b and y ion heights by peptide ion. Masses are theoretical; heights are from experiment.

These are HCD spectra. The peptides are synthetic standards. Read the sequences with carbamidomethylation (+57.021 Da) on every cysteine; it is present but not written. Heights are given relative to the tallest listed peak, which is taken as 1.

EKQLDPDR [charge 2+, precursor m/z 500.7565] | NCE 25
743.37; 0.815 "y6"
615.31; 0.488 "y5"
614.31; 0.225 "b5"
502.23; 0.381 "y4"
436.24; 0.252 "y7^2"
387.20; 1.000 "y3"
386.20; 0.098 "b3"
258.14; 0.216 "b2"
175.12; 0.258 "y1"

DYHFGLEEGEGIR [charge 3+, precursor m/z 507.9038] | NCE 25
1048.44; 0.053 "b9"
991.42; 0.070 "b8"
862.37; 0.398 "b7"
789.37; 0.084 "y7"
733.33; 0.508 "b6"
660.33; 0.560 "y6"
622.31; 0.020 "y11^2"
620.25; 0.275 "b5"
589.24; 0.014 "b10^2"
563.22; 0.061 "b4"
531.29; 1.000 "y5"
524.72; 0.051 "b9^2"
496.21; 0.094 "b8^2"
474.27; 0.236 "y4"
451.73; 0.006 "y8^2"
431.69; 0.172 "b7^2"
416.16; 0.091 "b3"
395.19; 0.040 "y7^2"
367.17; 0.057 "b6^2"
345.22; 0.614 "y3"
330.67; 0.042 "y6^2"
310.63; 0.013 "b5^2"
288.20; 0.059 "y2"
279.10; 0.007 "b2"
266.15; 0.073 "y5^2"
237.64; 0.018 "y4^2"
175.12; 0.202 "y1"

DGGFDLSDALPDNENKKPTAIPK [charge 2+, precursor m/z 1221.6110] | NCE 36
1451.79; 0.432 "y13"
1239.71; 0.068 "y11"
878.35; 0.196 "b9"
807.32; 0.066 "b8"
754.48; 0.212 "y7"
692.29; 0.078 "b7"
626.39; 0.464 "y6"
605.26; 0.210 "b6"
492.17; 0.573 "b5"
377.15; 0.343 "b4"
357.25; 0.068 "y3"
244.17; 1.000 "y2"
230.08; 0.341 "b3"
173.06; 0.112 "b2"
147.11; 0.173 "y1"

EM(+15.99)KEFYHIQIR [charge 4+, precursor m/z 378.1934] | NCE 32
829.47; 0.051 "y6"
666.40; 0.273 "y5"
553.29; 0.039 "y8^2"
529.35; 1.000 "y4"
488.77; 0.073 "y7^2"
416.26; 0.799 "y3"
415.24; 0.333 "y6^2"
411.90; 0.019 "y9^3"
333.71; 0.820 "y5^2"
326.18; 0.021 "y7^3"
288.20; 0.326 "y2"
265.18; 0.026 "y4^2"
175.12; 0.397 "y1"

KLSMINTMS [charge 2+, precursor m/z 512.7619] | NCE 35
919.47; 0.067 "b8"
788.43; 0.898 "b7"
687.39; 0.572 "b6"
573.34; 0.590 "b5"
460.26; 0.409 "b4"
452.18; 0.018 "y4"
394.72; 0.488 "b7^2"
344.20; 0.176 "b6^2"
338.14; 0.046 "y3"
329.22; 0.119 "b3"
287.18; 0.039 "b5^2"
242.19; 0.195 "b2"
237.09; 0.532 "y2"
106.05; 1.000 "y1"

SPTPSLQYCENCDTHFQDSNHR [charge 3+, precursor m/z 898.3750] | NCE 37
1416.57; 0.050 "y11"
1256.54; 0.143 "y10"
1204.49; 0.038 "y19^2"
1141.51; 0.295 "y9"
1040.47; 0.228 "y8"
991.88; 0.157 "y15^2"
910.35; 0.134 "y14^2"
903.41; 0.782 "y7"
765.81; 0.044 "y12^2"
756.34; 0.537 "y6"
708.79; 0.043 "y11^2"
628.28; 0.276 "y5"
571.26; 0.139 "y9^2"
520.74; 0.113 "y8^2"
513.25; 0.752 "y4"
312.18; 0.169 "y2"
286.14; 0.277 "b3"
185.09; 1.000 "b2"
175.12; 0.500 "y1"